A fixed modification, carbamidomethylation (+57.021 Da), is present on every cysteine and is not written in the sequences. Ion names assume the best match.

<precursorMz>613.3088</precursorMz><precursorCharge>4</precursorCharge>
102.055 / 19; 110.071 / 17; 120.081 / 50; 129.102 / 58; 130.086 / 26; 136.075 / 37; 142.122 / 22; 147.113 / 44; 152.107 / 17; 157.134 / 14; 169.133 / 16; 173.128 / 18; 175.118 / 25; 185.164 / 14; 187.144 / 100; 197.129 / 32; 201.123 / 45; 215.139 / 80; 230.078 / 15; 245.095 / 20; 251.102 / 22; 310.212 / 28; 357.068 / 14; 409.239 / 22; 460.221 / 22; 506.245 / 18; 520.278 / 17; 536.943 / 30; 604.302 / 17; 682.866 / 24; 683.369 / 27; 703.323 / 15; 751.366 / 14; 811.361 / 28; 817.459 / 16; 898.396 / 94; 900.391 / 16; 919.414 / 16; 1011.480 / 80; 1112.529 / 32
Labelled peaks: [(147.113, "y1 +K"), (197.129, "y3^2+ +FV"), (811.361, "y6 +CEE"), (898.396, "y7 +S"), (1011.480, "y8 +L"), (506.245, "y8^2+"), (1112.529, "y9 +T"), (129.102, "y1-H2O"), (130.086, "y1-NH3"), (604.302, "b10-H2O^2+"), (201.123, "a2"), (102.055, "immonium E"), (120.081, "immonium F")]
First choice: VEEERTLN(deam)PRLTLSCEEFVK, 80%; alternatively VEEERTLNPRLTLSCEEFVK picked at isotope +1, 10%
The extra dalton could be deamidation or an isotope peak.
Protein: Persulfide dioxygenase ETHE1, mitochondrial (ETHE1, O95571); Location: 205-224; Organism: Homo sapiens; Neutral mass: 2449.206 Da

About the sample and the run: Species of origin: Homo sapiens. Sample conditions: strain: primary erythroid progenitor (CFU-E) cells; material: whole cell lysate; clinical group: healthy donor; treatment: unstimulated, growth factor deprived; method: label-free LC-MS/MS, Q Exactive. MS2 fragmentation method: HCD.